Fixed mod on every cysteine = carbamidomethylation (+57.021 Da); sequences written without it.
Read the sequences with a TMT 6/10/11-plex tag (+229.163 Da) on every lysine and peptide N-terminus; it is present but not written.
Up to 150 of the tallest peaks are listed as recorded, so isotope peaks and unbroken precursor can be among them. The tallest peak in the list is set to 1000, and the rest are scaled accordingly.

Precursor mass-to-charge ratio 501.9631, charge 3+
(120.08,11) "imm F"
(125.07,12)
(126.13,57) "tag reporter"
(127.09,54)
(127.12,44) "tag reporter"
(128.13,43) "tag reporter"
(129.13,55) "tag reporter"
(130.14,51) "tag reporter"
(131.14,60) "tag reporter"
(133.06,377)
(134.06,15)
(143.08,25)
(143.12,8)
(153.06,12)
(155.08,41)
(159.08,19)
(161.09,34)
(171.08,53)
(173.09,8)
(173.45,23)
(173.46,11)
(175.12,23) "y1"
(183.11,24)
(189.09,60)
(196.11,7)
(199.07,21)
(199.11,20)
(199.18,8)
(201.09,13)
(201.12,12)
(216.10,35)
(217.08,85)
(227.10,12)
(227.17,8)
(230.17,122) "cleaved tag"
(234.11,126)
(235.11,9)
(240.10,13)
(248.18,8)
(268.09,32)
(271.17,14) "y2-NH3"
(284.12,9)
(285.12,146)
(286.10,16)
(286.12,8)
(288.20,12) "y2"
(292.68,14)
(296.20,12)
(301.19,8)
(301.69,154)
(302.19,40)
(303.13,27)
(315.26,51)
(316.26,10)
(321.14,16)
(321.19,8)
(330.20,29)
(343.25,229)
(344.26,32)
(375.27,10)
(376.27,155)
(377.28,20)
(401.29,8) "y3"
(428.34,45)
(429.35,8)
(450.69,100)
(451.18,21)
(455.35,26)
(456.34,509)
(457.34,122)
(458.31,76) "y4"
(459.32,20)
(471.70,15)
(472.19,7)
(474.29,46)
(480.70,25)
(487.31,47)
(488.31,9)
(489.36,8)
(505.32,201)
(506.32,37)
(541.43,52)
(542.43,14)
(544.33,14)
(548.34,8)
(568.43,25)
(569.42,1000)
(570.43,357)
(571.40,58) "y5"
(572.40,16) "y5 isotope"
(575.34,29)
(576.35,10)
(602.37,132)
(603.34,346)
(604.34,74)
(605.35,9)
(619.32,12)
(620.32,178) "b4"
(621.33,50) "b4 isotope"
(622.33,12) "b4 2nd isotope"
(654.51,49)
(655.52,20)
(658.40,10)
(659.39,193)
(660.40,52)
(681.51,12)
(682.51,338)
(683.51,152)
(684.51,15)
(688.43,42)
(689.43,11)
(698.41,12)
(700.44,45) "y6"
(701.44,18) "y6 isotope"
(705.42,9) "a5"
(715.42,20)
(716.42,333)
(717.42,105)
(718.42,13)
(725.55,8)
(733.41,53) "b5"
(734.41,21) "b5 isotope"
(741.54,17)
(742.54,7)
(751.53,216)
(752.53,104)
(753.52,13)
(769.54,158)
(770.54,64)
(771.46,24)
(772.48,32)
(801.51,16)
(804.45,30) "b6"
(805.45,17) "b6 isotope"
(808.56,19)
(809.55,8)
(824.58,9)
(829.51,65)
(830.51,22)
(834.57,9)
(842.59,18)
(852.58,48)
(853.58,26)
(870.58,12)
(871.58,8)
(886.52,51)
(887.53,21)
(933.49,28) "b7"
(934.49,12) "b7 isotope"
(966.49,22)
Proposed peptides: {"FAGDIAEIGIIR": 0.90}
Monoisotopic mass: 1502.8660 Da
Cleavages seen: 8 of 11

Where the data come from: Sampled organism(s): Arabidopsis thaliana. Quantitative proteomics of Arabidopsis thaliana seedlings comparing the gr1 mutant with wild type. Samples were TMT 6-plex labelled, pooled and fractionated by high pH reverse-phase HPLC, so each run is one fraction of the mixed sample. Sample details: material: seedling. The digesting enzyme was trypsin. The instrument in this experiment was Q Exactive; ions were fragmented by HCD.